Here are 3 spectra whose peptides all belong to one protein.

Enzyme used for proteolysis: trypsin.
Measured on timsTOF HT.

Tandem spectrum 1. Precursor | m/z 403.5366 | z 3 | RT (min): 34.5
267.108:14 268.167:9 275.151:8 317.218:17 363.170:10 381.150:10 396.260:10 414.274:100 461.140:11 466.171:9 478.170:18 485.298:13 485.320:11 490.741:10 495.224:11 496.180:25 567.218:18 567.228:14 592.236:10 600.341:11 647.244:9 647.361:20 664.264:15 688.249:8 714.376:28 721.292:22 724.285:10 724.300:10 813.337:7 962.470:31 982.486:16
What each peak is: 317.218 -> y3 +GLK, 414.274 -> y4 +P, 600.341 -> y6 +DA, 714.376 -> y7 +N, 490.741 -> y9^2 +EH, 495.224 -> b4, 724.285 -> b6 +ND, 396.260 -> y4-H2O, 962.470 -> y9-H2O, 592.236 -> b5-NH3, 267.108 -> internal-EH, 268.167 -> internal-PGL, 381.150 -> internal-EHN, 496.180 -> internal-EHND
Putative IDs:
#1 DIEHNDAPGLK (prob. 99%)

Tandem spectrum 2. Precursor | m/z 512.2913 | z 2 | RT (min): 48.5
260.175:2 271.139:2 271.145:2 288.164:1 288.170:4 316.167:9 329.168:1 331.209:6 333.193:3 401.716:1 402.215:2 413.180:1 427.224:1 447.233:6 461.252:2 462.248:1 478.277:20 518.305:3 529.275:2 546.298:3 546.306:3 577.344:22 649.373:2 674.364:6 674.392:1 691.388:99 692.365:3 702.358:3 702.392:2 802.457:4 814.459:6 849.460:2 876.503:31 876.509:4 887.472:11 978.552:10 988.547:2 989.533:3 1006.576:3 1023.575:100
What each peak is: 331.209 -> y3 +GVR, 478.277 -> y4 +F, 577.344 -> y5 +V, 691.388 -> y6 +N, 876.503 -> y7 +K[Carbamidomethyl], 333.193 -> b2 +FK[Carbamidomethyl], 447.233 -> b3 +N, 546.306 -> b4 +V, 849.460 -> b7 +FGV, 461.252 -> y4-NH3, 674.364 -> y6-NH3, 316.167 -> b2-NH3, 529.275 -> b4-NH3, 518.305 -> a4, 1023.575 -> precursor
Putative IDs:
#1 FK[Carbamidomethyl]NVFGVR (prob. 85%)
#2 anything else (prob. 15%)

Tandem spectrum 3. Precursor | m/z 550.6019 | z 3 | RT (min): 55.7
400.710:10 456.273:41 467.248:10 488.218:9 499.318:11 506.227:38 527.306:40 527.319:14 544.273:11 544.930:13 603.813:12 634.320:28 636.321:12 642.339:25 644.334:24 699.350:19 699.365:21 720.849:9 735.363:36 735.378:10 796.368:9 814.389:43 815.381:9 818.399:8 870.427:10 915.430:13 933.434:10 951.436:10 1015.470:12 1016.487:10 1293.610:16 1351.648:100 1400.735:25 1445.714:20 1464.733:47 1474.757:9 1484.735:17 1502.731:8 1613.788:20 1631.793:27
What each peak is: 506.227 -> y5, 634.320 -> y6 +K, 735.363 -> y7 +T, 951.436 -> y9 +DT, 456.273 -> b3 +RWL, 527.306 -> b4 +A, 642.339 -> b5 +N[Deamidated], 699.350 -> b6 +G, 814.389 -> b7 +D, 915.430 -> b8 +T, 1016.487 -> b9 +T, 1445.714 -> b13, 1502.731 -> b14 +G, 488.218 -> y5-H2O, 818.399 -> y8-H2O, 933.434 -> y9-H2O, 796.368 -> b7-H2O, 1484.735 -> b14-H2O, 544.930 -> precursor-NH3^3
Putative IDs:
#1 RWLAN[Deamidated]GDTTKPFGGE (prob. 99%)

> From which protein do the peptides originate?
Uncharacterized protein (A0A6M4B9T0, Pseudomonas phage).

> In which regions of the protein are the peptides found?
FKNVFGVR (175-182), DIEHNDAPGLK (595-605), RWLANGDTTKPFGGE (751-765).

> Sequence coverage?
34 out of 765 residues (4%).